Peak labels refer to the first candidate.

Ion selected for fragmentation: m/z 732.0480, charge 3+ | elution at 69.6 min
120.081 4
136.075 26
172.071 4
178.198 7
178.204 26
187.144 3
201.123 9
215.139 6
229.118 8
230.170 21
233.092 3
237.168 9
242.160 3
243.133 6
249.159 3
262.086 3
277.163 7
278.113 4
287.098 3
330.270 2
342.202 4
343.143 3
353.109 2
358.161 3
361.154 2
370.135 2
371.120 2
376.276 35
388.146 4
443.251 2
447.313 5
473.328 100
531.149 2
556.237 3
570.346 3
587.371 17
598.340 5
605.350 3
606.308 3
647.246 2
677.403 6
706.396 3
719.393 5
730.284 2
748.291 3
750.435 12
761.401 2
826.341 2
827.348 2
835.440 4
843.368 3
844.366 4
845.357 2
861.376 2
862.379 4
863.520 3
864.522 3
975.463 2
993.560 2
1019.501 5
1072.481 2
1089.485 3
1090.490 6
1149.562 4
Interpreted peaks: [(376.276, "y(1)+ +K(+229.16)"), (473.328, "y(2)+ +P"), (237.168, "y(2)++"), (587.371, "y(3)+ +N"), (750.435, "y(4)+ +Y"), (863.520, "y(5)+ +L"), (172.071, "b(2)+ +NG"), (287.098, "b(3)+ +D"), (388.146, "b(4)+ +T"), (647.246, "b(6)+ +C(+57.02)V"), (748.291, "b(7)+ +T"), (861.376, "b(8)+ +L"), (1089.485, "b(10)+ +LD"), (570.346, "y(3)-NH3+"), (370.135, "b(4)-H2O+"), (371.120, "b(4)-NH3+"), (531.149, "b(5)-NH3+"), (730.284, "b(7)-H2O+"), (843.368, "b(8)-H2O+"), (187.144, "internal TL-CO"), (201.123, "internal VT"), (215.139, "internal TL"), (229.118, "internal LD"), (243.133, "internal LE"), (262.086, "internal TC(+57.02)"), (278.113, "internal YN"), (342.202, "internal LLD"), (343.143, "internal TC(+57.02)V-H2O"), (358.161, "internal DLE"), (361.154, "internal TC(+57.02)V"), (443.251, "internal TLLD"), (136.075, "imm. Y"), (230.170, "whole tag")]
Peptide matches:
1. NGDTC(+57.02)VTLLDLELYNPK(+229.16)	99%
Mods: carbamidomethylation on C5 and a TMT 6/10/11-plex tag on K17
Chemical formula: C93[13C]4H157N22[15N]O32S
Monoisotopic mass: 2193.1190 Da
Share of listed intensity explained: 70%
Backbone bonds with an ion: 12 of 16
Protein match: Prolow-density lipoprotein receptor-related protein 1 (Lrp1, Q91ZX7)
Organism: Mus musculus

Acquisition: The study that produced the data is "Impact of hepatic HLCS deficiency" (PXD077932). Organism of origin: Mus musculus. The sample: run type: fraction series; material: liver; genotype: Hlcs floxed; time: 24 h fasted; tmt mix: eGFP-injected control and iCre-injected Hlcs liver knockout; fraction: 13. Digested with trypsin. Spectra were recorded on Orbitrap Fusion Lumos using HCD fragmentation.